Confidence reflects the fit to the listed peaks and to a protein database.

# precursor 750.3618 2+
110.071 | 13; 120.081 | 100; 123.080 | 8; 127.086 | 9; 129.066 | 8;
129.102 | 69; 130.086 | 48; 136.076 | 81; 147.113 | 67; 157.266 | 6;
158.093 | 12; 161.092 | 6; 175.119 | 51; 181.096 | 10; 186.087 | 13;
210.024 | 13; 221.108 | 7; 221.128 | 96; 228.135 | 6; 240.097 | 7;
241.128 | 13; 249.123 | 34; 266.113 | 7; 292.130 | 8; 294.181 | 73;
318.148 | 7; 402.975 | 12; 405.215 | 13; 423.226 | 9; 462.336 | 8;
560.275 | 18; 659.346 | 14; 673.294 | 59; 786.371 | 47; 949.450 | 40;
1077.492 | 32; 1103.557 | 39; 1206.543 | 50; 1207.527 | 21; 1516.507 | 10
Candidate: TREGNDLYQEFK (0.99)
Mods: none; Mass error: +2.5 ppm; Intensity explained: 62%; Protein's organism: Synechococcus elongatus; Observed mass: 1498.709 Da
Fragment ions:
110.071 | 13 "unassigned"; 120.081 | 100 "Imm-F"; 123.080 | 8 "unassigned"; 127.086 | 9 "unassigned"; 129.066 | 8 "unassigned";
129.102 | 69 "y1-18"; 130.086 | 48 "y1-17"; 136.076 | 81 "Imm-Y"; 147.113 | 67 "y1"; 157.266 | 6 "unassigned";
158.093 | 12 "unassigned"; 161.092 | 6 "unassigned"; 175.119 | 51 "unassigned"; 181.096 | 10 "unassigned"; 186.087 | 13 "unassigned";
210.024 | 13 "unassigned"; 221.108 | 7 "unassigned"; 221.128 | 96 "unassigned"; 228.135 | 6 "unassigned"; 240.097 | 7 "unassigned";
241.128 | 13 "b2-17"; 249.123 | 34 "unassigned"; 266.113 | 7 "unassigned"; 292.130 | 8 "internal YQ"; 294.181 | 73 "y2";
318.148 | 7 "unassigned"; 402.975 | 12 "unassigned"; 405.215 | 13 "y3-18"; 423.226 | 9 "y3"; 462.336 | 8 "unassigned";
560.275 | 18 "unassigned"; 659.346 | 14 "unassigned"; 673.294 | 59 "b6"; 786.371 | 47 "b7"; 949.450 | 40 "b8";
1077.492 | 32 "b9"; 1103.557 | 39 "unassigned"; 1206.543 | 50 "b10"; 1207.527 | 21 "unassigned"; 1516.507 | 10 "unassigned"

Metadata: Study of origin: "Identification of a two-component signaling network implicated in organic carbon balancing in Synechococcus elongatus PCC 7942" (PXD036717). Species sampled: Synechococcus elongatus PCC 7942 = FACHB-805. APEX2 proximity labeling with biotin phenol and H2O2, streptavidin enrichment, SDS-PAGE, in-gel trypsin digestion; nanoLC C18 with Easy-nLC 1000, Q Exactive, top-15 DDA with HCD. Conditions of this sample: strain: PCC 7942; material: cells; genotype: sucrose export strain (CscB-SPS); extract: streptavidin-enriched biotinylated proteins; comparison: RpaA-APEX2 bait versus parent strain without fusion. The digesting enzyme was trypsin. MS/MS acquired on Q Exactive. Multiply charged fragments may be listed at their singly charged m/z, since the data were charge-deconvoluted.